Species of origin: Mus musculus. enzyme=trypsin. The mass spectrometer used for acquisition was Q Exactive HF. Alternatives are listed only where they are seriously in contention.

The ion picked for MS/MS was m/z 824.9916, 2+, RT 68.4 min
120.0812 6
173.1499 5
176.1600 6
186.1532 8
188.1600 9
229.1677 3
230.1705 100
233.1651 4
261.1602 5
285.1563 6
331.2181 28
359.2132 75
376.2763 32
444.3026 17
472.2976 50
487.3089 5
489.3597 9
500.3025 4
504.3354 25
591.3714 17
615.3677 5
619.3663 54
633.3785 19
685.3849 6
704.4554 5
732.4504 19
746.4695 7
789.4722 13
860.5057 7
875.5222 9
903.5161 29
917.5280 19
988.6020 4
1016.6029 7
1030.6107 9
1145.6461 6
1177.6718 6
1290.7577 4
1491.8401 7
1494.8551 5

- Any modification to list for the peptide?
  Yes, a TMT 6/10/11-plex tag on the N-terminus and a TMT 6/10/11-plex tag on K10.

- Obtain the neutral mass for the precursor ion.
  Evaluating 2 × (m/z − 1.00728) gives 1647.969 Da.

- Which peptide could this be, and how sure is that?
  [+229.1629]-ELFLGNIEQK[+229.1629]
P(correct): 0.99
Other contenders: none in contention

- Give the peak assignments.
  376.28 [y1], 504.34 [y2], 633.38 [y3], 746.47 [y4], 860.51 [y5], 917.53 [y6], 1030.61 [y7], 1177.67 [y8], 1290.76 [y9], 359.21 [b1], 472.30 [b2], 619.37 [b3], 732.45 [b4], 789.47 [b5], 903.52 [b6], 1016.60 [b7], 1145.65 [b8], 487.31 [y2-NH3], 615.37 [y3-H2O], 331.22 [a1], 444.30 [a2], 591.37 [a3], 704.46 [a4], 875.52 [a6], 988.60 [a7], 233.17 [int. LF-CO], 261.16 [int. LF], 285.16 [int. LGN], 120.08 [immonium F], 230.17 [intact tag]

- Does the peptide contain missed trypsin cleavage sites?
  No missed cleavages.